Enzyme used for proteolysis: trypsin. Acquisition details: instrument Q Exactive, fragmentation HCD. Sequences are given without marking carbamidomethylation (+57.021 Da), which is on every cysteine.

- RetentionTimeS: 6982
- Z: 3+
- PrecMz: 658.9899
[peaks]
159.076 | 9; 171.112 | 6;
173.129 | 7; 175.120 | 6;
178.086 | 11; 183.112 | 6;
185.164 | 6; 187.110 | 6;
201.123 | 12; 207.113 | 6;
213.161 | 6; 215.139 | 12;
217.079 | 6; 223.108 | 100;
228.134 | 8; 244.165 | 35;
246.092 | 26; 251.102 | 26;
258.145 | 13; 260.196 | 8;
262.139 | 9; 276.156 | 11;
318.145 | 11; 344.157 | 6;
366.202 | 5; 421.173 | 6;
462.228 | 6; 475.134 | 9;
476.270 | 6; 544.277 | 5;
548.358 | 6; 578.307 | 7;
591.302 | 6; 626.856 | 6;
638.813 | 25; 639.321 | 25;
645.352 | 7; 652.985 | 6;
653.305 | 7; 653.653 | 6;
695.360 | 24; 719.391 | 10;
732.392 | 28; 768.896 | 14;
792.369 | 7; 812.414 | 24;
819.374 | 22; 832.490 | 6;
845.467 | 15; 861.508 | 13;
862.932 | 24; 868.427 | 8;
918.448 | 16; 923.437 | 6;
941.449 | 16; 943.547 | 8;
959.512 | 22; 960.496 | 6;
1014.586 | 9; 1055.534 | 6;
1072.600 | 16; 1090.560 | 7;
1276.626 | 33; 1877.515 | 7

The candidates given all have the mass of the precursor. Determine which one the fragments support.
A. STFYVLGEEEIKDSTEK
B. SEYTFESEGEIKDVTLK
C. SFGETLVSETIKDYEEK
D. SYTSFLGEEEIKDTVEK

SYTSFLGEEEIKDTVEK, candidate D. The number of matched b and y ions is 1 for A, 2 for B, 2 for C and 13 for D.

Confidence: very strong, 99%
Ions assigned:
171.112	int(LG)
173.129	int(TV-CO)
183.112	int(TV-H2O)
201.123	int(TV)
223.108	a_2+
251.102	b_2+
258.145	y_2-H2O+
276.156	y_2+
421.173	b_4-H2O+
476.270	y_4+
591.302	y_5+
638.813	y_11++
652.985	parent-H2O+++
653.305	parent-NH3+++
695.360	y_12++
719.391	y_6+
768.896	y_13++
792.369	b_14-NH3++
812.414	y_14++
832.490	y_7+
862.932	y_15++
1090.560	y_9+
1276.626	y_11+